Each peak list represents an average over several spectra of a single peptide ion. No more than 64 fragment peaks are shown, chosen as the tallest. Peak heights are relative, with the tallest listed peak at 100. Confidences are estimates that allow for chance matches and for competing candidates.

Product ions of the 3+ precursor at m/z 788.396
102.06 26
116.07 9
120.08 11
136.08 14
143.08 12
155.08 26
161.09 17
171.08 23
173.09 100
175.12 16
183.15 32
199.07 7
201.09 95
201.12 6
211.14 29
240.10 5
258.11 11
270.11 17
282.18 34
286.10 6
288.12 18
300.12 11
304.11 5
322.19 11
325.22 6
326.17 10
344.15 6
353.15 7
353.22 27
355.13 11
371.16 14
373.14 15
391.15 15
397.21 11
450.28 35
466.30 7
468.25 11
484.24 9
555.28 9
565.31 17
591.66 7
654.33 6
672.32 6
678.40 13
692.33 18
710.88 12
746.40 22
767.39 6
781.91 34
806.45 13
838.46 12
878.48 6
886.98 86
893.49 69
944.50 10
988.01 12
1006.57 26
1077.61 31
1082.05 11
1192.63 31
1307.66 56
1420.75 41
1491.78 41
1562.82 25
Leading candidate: AESTSDPLAALDDAISQIDKFR
Conf.: very high
Other candidates: none
Molecular formula: C101H163N27O38
Monoisotopic mass: 2362.1652 Da
Matched intensity: 84%
Order not shown by the fragments: A1-E2
Ions assigned: 175.12 = y1 | 322.19 = y2 | 450.28 = y3 | 565.31 = y4 | 678.40 = y5 | 806.45 = y6 | 893.49 = y7 | 1006.57 = y8 | 1077.61 = y9 | 1192.63 = y10 | 1307.66 = y11 | 654.33 = y11 2+ | 1420.75 = y12 | 710.88 = y12 2+ | 1491.78 = y13 | 746.40 = y13 2+ | 1562.82 = y14 | 781.91 = y14 2+ | 838.46 = y15 2+ | 886.98 = y16 2+ | 944.50 = y17 2+ | 988.01 = y18 2+ | 1082.05 = y20 2+ | 201.09 = b2 | 288.12 = b3 | 878.48 = y16-NH3 2+ | 270.11 = b3-H2O | 371.16 = b4-H2O | 173.09 = a2 | 143.08 = AA internal | 183.15 = PL-CO internal | 201.12 = IS internal | 211.14 = PL internal | 282.18 = PLA internal | 286.10 = TSD-H2O internal | 300.12 = SDP internal | 304.11 = TSD internal | 326.17 = DPL internal | 344.15 = LDD internal | 353.22 = PLAA internal | 391.15 = STSD internal | 397.21 = DPLA internal | 466.30 = PLAAL internal | 102.06 = immonium E | 120.08 = immonium F

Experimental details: Sample: Escherichia coli. Which fragmentation method? HCD.